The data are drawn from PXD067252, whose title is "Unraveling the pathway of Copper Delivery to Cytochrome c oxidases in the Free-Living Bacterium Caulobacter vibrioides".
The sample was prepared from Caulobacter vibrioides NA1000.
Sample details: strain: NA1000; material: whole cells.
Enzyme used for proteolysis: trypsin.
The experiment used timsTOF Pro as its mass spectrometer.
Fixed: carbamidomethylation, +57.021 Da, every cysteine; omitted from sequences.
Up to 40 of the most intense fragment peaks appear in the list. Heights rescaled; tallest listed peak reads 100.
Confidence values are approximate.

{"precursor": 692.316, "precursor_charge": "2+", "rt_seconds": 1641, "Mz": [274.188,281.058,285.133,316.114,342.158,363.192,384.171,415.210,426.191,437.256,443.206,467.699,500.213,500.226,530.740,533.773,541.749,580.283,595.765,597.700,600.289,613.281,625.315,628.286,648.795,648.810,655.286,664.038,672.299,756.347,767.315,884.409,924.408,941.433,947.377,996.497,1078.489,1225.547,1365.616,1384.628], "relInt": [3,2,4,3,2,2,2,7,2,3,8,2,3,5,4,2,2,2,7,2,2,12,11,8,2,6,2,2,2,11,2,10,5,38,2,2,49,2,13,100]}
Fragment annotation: 1078.489 y(9), 941.433 y(8), 613.281 y(10) 2+, 625.315 y(5), 756.347 y(6), 884.409 y(7), 443.206 b(4), 628.286 b(6), 415.210 a(4), 500.226 b(5), 924.408 y(8)-NH3, 285.133 internal FH, 437.256 y(3), 274.188 y(2), 1225.547 y(10), 342.158 internal FHG, 648.795 y(11) 2+, 947.377 b(9), 600.289 a(6)
Sequence: SAFHGQMGMYVR
Conf.: 99%
PTMs: none | Bonds covered: 9 of 11 | From protein: Probable glycine dehydrogenase (decarboxylating) subunit 2 (gcvPB, Q9A354) | Protein's organism: Caulobacter vibrioides | Specificity: one end was not made by the enzyme | Residues the ladder does not order: G8-M9, V11-R12